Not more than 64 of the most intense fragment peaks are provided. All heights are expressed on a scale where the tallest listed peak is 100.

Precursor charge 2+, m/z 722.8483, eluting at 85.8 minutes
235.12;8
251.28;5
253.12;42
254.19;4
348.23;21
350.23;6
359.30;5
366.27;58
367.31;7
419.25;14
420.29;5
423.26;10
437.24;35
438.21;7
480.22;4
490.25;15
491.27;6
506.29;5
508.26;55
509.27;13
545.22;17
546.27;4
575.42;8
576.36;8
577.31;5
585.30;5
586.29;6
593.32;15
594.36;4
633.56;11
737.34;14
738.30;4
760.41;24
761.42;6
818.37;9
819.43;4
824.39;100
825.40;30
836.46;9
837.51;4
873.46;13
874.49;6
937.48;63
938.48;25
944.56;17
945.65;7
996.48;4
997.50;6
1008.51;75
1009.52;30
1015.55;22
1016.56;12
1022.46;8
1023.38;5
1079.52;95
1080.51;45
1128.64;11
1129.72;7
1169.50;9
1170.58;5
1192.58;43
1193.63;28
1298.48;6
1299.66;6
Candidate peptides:
* DHLAALSQWM[+15.9949]EK (very high)
Mods: oxidation on M10; Monoisotopic mass: 1443.6816 Da; Precursor error: +0.3 ppm; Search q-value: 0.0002; Neutral mass: 1443.682 Da; Order not fixed by the main ion series: D1-H2
Peak labels:
235.12;8 = b2-H2O
251.28;5 = none
253.12;42 = b2
254.19;4 = none
348.23;21 = b3-H2O
350.23;6 = none
359.30;5 = none
366.27;58 = b3
367.31;7 = b3 M+1
419.25;14 = b4-H2O
420.29;5 = b4-H2O M+1
423.26;10 = y3
437.24;35 = b4
438.21;7 = b4 M+1
480.22;4 = a5
490.25;15 = b5-H2O
491.27;6 = none
506.29;5 = none
508.26;55 = b5
509.27;13 = b5 M+1
545.22;17 = none
546.27;4 = none
575.42;8 = none
576.36;8 = none
577.31;5 = none
585.30;5 = b10++
586.29;6 = none
593.32;15 = a6
594.36;4 = none
633.56;11 = none
737.34;14 = y5
738.30;4 = y5 M+1
760.41;24 = none
761.42;6 = none
818.37;9 = b8-H2O
819.43;4 = none
824.39;100 = y6
825.40;30 = y6 M+1
836.46;9 = b8
837.51;4 = b8 M+1
873.46;13 = none
874.49;6 = none
937.48;63 = y7
938.48;25 = y7 M+1
944.56;17 = none
945.65;7 = none
996.48;4 = none
997.50;6 = none
1008.51;75 = y8
1009.52;30 = y8 M+1
1015.55;22 = none
1016.56;12 = none
1022.46;8 = b9
1023.38;5 = b9 M+1
1079.52;95 = y9
1080.51;45 = y9 M+1
1128.64;11 = none
1129.72;7 = none
1169.50;9 = b10
1170.58;5 = b10 M+1
1192.58;43 = y10
1193.63;28 = y10 M+1
1298.48;6 = b11
1299.66;6 = b11 M+1

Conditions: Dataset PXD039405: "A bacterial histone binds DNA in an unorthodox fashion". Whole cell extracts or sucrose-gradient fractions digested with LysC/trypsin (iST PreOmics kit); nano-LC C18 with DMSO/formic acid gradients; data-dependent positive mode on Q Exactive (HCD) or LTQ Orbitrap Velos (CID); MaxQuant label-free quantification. Proteolysis was carried out with trypsin. Peptide fragmentation: CID. The fragment scans are low resolution (about ±0.5 m/z).